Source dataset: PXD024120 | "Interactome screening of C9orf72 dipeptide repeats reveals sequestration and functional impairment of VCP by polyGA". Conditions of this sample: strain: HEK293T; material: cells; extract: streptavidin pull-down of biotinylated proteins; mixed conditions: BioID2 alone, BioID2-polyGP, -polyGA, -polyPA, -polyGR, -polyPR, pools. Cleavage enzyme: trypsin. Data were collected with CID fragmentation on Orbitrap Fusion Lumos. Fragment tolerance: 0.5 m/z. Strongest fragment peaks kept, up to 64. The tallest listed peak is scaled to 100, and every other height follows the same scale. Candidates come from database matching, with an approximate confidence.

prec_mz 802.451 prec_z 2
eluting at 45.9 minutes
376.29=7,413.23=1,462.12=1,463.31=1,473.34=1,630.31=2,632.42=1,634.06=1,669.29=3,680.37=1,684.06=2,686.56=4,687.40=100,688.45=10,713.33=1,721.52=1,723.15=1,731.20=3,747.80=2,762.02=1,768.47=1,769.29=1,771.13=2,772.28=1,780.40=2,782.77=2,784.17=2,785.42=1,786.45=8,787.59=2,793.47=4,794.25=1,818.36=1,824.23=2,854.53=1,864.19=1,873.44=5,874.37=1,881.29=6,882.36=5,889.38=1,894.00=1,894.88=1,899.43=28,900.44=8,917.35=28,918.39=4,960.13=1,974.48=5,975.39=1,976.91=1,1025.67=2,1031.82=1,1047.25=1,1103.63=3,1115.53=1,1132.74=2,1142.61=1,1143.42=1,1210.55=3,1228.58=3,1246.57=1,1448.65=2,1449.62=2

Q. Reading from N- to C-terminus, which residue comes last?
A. That is lysine (K).

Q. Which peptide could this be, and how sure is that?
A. IMQQETSVPTLK[TMT6plex]
Est. probability: 0.99
Lower-ranked matches: none in contention

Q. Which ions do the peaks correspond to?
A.
* 376.29 = y1
* 630.31 = b5
* 669.29 = y4-H2O
* 687.40 = y4
* 688.45 = y4 13C
* 731.20 = b6
* 786.45 = y5
* 787.59 = y5 13C
* 793.47 = parent-H2O++
* 873.44 = y6
* 874.37 = y6 13C
* 899.43 = b8-H2O
* 917.35 = b8
* 918.39 = b8 13C
* 974.48 = y7
* 975.39 = y7 13C
* 1103.63 = y8
* 1210.55 = b11-H2O
* 1228.58 = b11

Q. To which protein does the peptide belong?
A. FMR1-interacting protein NUFIP2 (NUFIP2, Q7Z417), residues 244 to 255.

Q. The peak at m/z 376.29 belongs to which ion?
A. The signal at m/z 376.29 corresponds to y1, namely the last residue (K), charge 1+.